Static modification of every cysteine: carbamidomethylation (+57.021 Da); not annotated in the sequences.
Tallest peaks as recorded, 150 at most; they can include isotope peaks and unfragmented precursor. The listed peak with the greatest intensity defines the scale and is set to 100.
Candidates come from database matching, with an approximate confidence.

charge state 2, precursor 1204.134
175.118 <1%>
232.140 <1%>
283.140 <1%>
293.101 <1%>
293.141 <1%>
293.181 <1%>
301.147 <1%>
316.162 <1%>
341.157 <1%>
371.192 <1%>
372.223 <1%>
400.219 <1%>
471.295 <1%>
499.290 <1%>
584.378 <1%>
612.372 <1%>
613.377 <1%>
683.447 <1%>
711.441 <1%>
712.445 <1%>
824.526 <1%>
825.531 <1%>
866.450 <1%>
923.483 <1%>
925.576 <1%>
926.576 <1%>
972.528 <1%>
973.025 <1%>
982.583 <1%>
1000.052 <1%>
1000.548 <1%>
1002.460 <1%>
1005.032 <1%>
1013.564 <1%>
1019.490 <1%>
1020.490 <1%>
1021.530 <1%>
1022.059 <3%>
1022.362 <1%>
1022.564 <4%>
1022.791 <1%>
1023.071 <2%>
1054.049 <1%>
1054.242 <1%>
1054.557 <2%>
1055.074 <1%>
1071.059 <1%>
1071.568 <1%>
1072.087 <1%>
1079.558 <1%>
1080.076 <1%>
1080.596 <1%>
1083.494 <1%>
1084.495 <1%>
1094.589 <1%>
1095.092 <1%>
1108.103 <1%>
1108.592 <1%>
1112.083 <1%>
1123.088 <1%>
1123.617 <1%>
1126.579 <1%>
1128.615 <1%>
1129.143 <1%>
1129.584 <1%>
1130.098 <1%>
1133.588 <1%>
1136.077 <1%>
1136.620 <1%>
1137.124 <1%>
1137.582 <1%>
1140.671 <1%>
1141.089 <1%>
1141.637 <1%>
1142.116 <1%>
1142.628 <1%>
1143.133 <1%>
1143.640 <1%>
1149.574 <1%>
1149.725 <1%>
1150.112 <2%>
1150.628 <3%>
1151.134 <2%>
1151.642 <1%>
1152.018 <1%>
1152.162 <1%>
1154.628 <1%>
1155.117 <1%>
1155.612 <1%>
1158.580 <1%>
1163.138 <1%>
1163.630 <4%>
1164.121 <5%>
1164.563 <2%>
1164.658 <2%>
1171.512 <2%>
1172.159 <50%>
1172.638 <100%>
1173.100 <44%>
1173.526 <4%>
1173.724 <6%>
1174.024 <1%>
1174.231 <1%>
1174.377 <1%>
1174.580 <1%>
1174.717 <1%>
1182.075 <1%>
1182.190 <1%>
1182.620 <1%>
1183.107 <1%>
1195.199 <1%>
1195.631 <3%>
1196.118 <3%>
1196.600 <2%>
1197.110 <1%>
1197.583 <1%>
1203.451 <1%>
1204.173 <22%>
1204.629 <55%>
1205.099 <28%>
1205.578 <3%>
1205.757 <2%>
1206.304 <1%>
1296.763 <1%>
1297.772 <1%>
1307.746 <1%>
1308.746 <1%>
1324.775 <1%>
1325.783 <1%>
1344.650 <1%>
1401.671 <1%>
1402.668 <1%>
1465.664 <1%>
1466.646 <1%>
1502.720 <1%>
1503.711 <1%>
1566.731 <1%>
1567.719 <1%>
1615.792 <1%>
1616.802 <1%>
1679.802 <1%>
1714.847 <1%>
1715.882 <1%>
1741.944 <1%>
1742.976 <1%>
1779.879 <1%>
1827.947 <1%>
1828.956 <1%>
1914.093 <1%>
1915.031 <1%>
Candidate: KGDVVIVLTGWRPGSGFTNTM[Oxidation]R (0.60)
Precursor neutral mass: 2406.253 Da
Assignments:
- y1, 175.118
- b3-H2O, 283.140
- b3, 301.147
- a4, 372.223
- b4, 400.219
- a5, 471.295
- b5, 499.290
- a6, 584.378
- b6, 612.372
- b6 isotope, 613.377
- a7, 683.447
- b7, 711.441
- b7 isotope, 712.445
- b8, 824.526
- b8 isotope, 825.531
- b9, 925.576
- b9 isotope, 926.576
- b10, 982.583
- y10-CH4SO, 1019.490
- y10-CH4SO isotope, 1020.490
- y19-CH4SO++, 1022.059
- y19-CH4SO++ isotope, 1022.564
- y19-CH4SO++ 2nd isotope, 1023.071
- y19++, 1054.049
- y19++ isotope, 1054.557
- y10, 1083.494
- y10 isotope, 1084.495
- p-NH3++, 1195.631
- b12-NH3, 1307.746
- b12-NH3 isotope, 1308.746
- b12, 1324.775
- b12 isotope, 1325.783
- y13-NH3, 1465.664
- y14-NH3, 1566.731
- y15-NH3, 1679.802

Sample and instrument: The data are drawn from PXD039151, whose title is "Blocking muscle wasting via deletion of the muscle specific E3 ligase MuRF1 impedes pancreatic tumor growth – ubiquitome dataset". The sample under study is from Mus musculus. The sample: material: tibialis anterior muscle (pooled); extract: diGly (K-ε-GG) ubiquitin remnant peptide enrichment. The protease here was trypsin. Instrument: Orbitrap Fusion Lumos (fragmentation by HCD).